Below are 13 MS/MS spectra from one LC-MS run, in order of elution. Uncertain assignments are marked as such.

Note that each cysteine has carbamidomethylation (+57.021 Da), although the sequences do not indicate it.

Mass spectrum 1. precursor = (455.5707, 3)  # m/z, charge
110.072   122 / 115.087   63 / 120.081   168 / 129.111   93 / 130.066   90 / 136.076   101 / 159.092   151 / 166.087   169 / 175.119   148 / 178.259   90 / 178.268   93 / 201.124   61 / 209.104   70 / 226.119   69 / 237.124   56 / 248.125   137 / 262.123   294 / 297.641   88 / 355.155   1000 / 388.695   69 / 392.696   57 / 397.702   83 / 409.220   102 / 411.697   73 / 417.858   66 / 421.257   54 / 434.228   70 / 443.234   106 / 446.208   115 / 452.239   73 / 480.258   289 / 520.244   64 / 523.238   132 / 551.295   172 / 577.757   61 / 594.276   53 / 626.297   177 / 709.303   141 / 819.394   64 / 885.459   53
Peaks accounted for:
y1 166.09
y2 237.12
b8(2+) 452.24
b8-H2O 885.46
b8-H2O(2+) 443.23
H immonium 110.07
F immonium 120.08
Match: HLVHEVTSPQAF
Chance of being right: 0.70

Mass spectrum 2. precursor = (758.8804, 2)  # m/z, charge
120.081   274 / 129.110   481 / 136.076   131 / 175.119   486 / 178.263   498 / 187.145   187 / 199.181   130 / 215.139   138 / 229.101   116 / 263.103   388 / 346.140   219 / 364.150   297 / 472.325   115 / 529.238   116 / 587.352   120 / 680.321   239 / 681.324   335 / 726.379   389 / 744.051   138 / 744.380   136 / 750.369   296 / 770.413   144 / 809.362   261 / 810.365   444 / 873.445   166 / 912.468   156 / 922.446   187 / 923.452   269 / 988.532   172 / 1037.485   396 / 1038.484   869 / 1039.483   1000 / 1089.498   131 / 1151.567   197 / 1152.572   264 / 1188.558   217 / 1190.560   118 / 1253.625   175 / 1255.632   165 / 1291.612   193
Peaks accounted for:
y1 175.12
y9 988.53
b5 529.24
precursor-NH3(2+) 750.37
Match: RGEADALICGLEGR
Chance of being right: 0.55

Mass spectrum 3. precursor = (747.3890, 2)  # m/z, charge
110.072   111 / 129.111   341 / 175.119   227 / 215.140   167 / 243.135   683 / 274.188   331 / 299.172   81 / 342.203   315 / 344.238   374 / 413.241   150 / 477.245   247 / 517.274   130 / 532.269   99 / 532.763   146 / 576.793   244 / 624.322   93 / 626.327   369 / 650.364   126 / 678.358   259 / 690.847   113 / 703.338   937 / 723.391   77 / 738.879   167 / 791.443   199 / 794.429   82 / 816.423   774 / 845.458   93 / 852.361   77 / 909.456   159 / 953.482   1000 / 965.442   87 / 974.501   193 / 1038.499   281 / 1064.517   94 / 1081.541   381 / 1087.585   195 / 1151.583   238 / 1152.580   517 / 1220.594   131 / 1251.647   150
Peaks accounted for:
y1 175.12
y2 274.19
y4 517.27
y6 703.34
y7 816.42
y8 953.48
y8(2+) 477.25
y9 1081.54
y10 1152.58
y10(2+) 576.79
y11 1251.65
y11(2+) 626.33
y12(2+) 690.85
b2 243.14
b3 342.20
b4 413.24
b6 678.36
b7 791.44
b11 1220.59
y9-NH3 1064.52
y9-H2O(2+) 532.27
y9-NH3(2+) 532.76
a2 215.14
a6 650.36
precursor-NH3(2+) 738.88
int VAQ 299.17
H immonium 110.07
Match: LEVAQHLGENEVR
Chance of being right: 0.99
Termini: one end was not made by the enzyme

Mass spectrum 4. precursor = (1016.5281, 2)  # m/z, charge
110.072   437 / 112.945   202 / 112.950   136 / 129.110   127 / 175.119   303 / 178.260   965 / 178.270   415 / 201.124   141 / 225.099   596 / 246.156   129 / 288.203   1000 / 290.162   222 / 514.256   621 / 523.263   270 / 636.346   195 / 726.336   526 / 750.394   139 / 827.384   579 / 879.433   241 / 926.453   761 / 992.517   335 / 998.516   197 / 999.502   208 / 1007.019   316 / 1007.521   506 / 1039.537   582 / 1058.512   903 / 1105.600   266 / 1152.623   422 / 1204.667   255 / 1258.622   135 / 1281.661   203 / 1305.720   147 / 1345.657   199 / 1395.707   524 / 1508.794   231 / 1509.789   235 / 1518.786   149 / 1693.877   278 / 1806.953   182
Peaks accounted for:
y1 175.12
y2 246.16
y4 514.26
y6 726.34
y7 827.38
y8 926.45
y9 1039.54
y10 1152.62
y11 1281.66
y12 1395.71
y13 1508.79
y15 1693.88
y16 1806.95
b2 225.10
b5 523.26
b6 636.35
b7 750.39
b8 879.43
b9 992.52
b10 1105.60
b11 1204.67
b12 1305.72
precursor-H2O(2+) 1007.02
precursor-NH3(2+) 1007.52
int SL 201.12
H immonium 110.07
y13 iso1 1509.79
Match: HSLGQLNELIVTPDMHAR at M+1
Chance of being right: 0.99

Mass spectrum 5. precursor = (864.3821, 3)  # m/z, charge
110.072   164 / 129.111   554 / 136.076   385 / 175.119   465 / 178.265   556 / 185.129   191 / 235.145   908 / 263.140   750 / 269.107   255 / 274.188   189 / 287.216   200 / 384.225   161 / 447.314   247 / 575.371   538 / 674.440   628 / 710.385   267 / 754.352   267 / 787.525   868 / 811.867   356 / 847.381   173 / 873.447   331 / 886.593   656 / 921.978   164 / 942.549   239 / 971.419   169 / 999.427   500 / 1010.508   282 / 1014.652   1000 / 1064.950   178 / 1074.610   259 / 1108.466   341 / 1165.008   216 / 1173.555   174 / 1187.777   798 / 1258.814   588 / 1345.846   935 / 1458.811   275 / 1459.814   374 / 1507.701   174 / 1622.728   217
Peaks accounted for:
y1 175.12
y2 274.19
y6 710.39
y7 873.45
y8 1010.51
y13 1507.70
y13(2+) 754.35
y14 1622.73
y14(2+) 811.87
y15(2+) 847.38
y18(2+) 999.43
y19(2+) 1064.95
y20(2+) 1108.47
y21(2+) 1165.01
b2 263.14
a2 235.15
H immonium 110.07
Y immonium 136.08
Match: YVISMGSCAN(+0.98)GGGYYHYSYSVVR
Chance of being right: 0.99

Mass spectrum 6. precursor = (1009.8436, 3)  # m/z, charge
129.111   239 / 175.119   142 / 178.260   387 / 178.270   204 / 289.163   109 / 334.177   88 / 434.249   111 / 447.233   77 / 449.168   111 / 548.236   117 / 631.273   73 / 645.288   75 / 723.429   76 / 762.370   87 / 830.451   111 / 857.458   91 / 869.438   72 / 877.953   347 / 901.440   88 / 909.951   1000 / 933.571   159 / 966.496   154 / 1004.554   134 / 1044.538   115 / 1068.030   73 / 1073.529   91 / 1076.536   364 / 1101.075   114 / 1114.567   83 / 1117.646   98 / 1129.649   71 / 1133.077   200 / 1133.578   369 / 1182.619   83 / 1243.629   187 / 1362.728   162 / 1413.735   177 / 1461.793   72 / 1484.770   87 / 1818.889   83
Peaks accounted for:
y1 175.12
y7 857.46
y9 1114.57
y16 1818.89
y16(2+) 909.95
y17(2+) 966.50
y19(2+) 1076.54
y20(2+) 1133.08
y21(2+) 1182.62
b7 762.37
y16-CH4SO(2+) 877.95
y16-NH3(2+) 901.44
y19-CH4SO(2+) 1044.54
y19-NH3(2+) 1068.03
y20-CH4SO(2+) 1101.08
b6-H2O 645.29
int IGY 334.18
int N(+0.98)GFE 449.17
y20(2+) iso1 1133.58
Match: LTN(+0.98)GFEVIGYIPGEGHNLQEHSVVM(+15.99)IR at M+1
Chance of being right: 0.90

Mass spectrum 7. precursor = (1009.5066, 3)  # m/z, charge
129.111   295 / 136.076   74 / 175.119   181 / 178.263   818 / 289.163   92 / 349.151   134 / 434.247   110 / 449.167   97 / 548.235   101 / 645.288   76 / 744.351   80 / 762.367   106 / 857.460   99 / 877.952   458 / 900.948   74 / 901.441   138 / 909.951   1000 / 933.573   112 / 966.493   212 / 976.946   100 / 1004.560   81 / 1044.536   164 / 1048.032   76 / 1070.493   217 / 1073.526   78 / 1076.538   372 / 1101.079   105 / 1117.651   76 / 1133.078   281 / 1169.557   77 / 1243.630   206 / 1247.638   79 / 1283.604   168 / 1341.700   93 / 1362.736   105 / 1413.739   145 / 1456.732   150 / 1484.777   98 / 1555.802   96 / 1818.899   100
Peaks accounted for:
y1 175.12
y7 857.46
y11 1341.70
y16 1818.90
y16(2+) 909.95
y17(2+) 966.49
y18(2+) 1048.03
y19(2+) 1076.54
y20(2+) 1133.08
b7 762.37
y16-CH4SO(2+) 877.95
y16-H2O(2+) 900.95
y16-NH3(2+) 901.44
y19-CH4SO(2+) 1044.54
y20-CH4SO(2+) 1101.08
b6-H2O 645.29
b7-H2O 744.35
int N(+0.98)GFE 449.17
Y immonium 136.08
Match: LTN(+0.98)GFEVIGYIPGEGHNLQEHSVVM(+15.99)IR
Chance of being right: 0.70

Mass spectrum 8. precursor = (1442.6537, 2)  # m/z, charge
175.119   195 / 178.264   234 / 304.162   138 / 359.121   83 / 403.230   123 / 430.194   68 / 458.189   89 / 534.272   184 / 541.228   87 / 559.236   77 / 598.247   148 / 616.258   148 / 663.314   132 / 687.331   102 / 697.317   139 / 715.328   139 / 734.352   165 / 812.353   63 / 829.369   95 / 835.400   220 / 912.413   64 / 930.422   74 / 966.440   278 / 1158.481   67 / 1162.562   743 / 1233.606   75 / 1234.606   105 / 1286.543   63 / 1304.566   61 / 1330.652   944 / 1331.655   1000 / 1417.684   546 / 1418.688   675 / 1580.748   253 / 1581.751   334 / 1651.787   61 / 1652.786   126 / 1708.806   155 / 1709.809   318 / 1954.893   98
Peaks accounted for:
y1 175.12
y2 304.16
y3 403.23
y4 534.27
y5 663.31
y6 734.35
y7 835.40
y8 966.44
y10 1162.56
y11 1233.61
y12 1330.65
y13 1417.68
y14 1580.75
y15 1651.79
y16 1708.81
b5 458.19
b6 559.24
b7 616.26
b8 715.33
b9 829.37
b10 930.42
b6-H2O 541.23
b7-H2O 598.25
b8-H2O 697.32
b10-H2O 912.41
b13-NH3 1158.48
b15-NH3 1286.54
a5 430.19
a8 687.33
int GEGD 359.12
y11 iso1 1234.61
y12 iso1 1331.66
y13 iso1 1418.69
y14 iso1 1581.75
y15 iso1 1652.79
y16 iso1 1709.81
Match: VGEGDTGVNTGGMGAYSPAPVMTAEMVER at M+1
Chance of being right: 0.99

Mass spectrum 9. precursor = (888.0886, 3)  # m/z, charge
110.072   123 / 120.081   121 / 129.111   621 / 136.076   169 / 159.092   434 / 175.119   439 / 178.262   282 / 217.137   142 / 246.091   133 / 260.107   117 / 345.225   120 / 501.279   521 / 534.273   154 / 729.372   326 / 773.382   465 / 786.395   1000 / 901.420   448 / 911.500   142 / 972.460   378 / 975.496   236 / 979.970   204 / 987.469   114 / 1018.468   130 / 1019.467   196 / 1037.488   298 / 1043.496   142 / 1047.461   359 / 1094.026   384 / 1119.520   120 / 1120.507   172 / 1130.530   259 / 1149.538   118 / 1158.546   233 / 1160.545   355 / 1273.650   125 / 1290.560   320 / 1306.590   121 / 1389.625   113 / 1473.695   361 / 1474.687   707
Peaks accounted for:
y1 175.12
y4 501.28
y6 729.37
y7 786.40
y8 901.42
y9 972.46
y10 1043.50
y11 1130.53
y12 1290.56
y13 1389.63
b11 1047.46
b12 1160.55
a2 217.14
a11 1019.47
int QM 260.11
Match: MITGAAQMDGAILVCSAADGPMPQTR
Chance of being right: 0.90
Termini: one end was not made by the enzyme

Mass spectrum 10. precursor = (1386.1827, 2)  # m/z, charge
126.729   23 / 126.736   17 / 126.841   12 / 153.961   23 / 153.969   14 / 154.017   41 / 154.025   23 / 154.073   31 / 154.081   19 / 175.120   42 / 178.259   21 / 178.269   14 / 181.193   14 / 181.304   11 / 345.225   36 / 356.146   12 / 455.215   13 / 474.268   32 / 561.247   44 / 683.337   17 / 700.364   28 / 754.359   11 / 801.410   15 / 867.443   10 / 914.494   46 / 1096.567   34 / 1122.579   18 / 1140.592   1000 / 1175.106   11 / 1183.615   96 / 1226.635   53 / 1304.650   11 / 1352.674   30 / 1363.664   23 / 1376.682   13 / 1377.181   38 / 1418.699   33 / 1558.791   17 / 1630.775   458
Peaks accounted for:
y1 175.12
y3 345.23
y4 474.27
y6 700.36
y7 801.41
y8 914.49
y10 1140.59
y12 1352.67
y21(2+) 1183.62
b5 561.25
b12 1304.65
b13 1418.70
b15 1630.78
y6-NH3 683.34
y10-H2O 1122.58
y20-H2O(2+) 1096.57
y21-NH3(2+) 1175.11
b7-NH3 754.36
b8-NH3 867.44
precursor-H2O(2+) 1376.68
precursor-NH3(2+) 1377.18
int PEE 356.15
int DPEI 455.22
Match: SMADRPIIFAMANPDPEITPEEVAR at M+1
Chance of being right: 0.90

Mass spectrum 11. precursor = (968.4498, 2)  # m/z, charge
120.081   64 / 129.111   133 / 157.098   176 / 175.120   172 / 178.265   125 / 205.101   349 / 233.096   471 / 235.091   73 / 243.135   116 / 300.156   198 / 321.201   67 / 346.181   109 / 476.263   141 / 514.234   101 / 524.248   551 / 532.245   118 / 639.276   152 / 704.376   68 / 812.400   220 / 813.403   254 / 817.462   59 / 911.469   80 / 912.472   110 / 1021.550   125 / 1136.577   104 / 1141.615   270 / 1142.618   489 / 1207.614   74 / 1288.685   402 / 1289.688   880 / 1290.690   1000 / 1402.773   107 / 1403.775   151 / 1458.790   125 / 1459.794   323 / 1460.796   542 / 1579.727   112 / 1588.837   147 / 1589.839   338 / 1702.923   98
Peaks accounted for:
y1 175.12
y4 476.26
y6 704.38
y7 817.46
y9 1021.55
y10 1136.58
y11 1207.61
y14 1579.73
F immonium 120.08
Match: IDQPDCAN(+0.98)GFILDGFPR
Chance of being right: 0.90

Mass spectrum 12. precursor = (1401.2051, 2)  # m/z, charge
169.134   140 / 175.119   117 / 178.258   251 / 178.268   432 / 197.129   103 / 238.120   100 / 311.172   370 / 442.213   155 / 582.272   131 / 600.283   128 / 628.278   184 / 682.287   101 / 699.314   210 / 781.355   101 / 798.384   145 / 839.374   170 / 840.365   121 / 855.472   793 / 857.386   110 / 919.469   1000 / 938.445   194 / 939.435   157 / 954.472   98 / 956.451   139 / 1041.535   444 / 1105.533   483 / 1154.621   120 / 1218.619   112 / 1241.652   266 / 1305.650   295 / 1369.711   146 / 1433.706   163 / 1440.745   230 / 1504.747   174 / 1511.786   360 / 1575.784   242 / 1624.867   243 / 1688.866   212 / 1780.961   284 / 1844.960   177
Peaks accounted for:
y1 175.12
y8 919.47
y10 1105.53
y11 1218.62
y12 1305.65
y13 1433.71
y14 1504.75
y15 1575.78
y16 1688.87
y18 1844.96
b6 600.28
b9 857.39
b10 956.45
y8-CH4SO 855.47
y10-CH4SO 1041.54
y11-CH4SO 1154.62
y12-CH4SO 1241.65
y13-CH4SO 1369.71
y14-CH4SO 1440.75
y15-CH4SO 1511.79
y16-CH4SO 1624.87
y18-CH4SO 1780.96
b3-H2O 238.12
b6-H2O 582.27
b9-H2O 839.37
b9-NH3 840.37
b10-H2O 938.45
b10-NH3 939.44
int PV-CO 169.13
int PV 197.13
int PVN 311.17
int PVNM 442.21
int PVNMGE 628.28
Match: GTPVNMGEAVGVIAAQSIGEPGTQLTM(+15.99)R at M+1
Chance of being right: 0.90

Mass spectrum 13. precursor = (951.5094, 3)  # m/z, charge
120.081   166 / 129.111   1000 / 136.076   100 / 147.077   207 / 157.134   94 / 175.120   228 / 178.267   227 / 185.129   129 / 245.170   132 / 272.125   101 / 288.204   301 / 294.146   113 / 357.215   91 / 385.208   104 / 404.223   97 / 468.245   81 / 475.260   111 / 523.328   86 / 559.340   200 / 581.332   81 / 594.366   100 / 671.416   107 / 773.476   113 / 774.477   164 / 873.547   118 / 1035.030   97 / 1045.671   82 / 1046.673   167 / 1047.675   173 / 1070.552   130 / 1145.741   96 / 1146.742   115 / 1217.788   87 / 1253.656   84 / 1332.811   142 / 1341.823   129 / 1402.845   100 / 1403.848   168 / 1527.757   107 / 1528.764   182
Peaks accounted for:
y1 175.12
y2 288.20
y14 1527.76
b2 185.13
b4 385.21
b5-H2O 468.25
b6-H2O 581.33
a2 157.13
a4 357.22
y14 iso1 1528.76
Match: ALAETLIAGGLDVVSGGTDNHLMLVDLR at M+2
Chance of being right: 0.50
Alternative assignments: ALAETLIAGGLDVVSGGTDN(+0.98)HLMLVDLR at M+1 0.10

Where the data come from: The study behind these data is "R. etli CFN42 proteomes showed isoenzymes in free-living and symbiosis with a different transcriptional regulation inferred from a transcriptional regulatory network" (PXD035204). Taxon: Rhizobium etli CFN 42. Experimental condition: strain: CFN42; material: free-living cells; setting: free-living culture; time: 6 h growth; medium: minimal medium with ammonium chloride and succinate. Protein cleavage by trypsin. The instrument was LTQ, and the fragmentation method was HCD.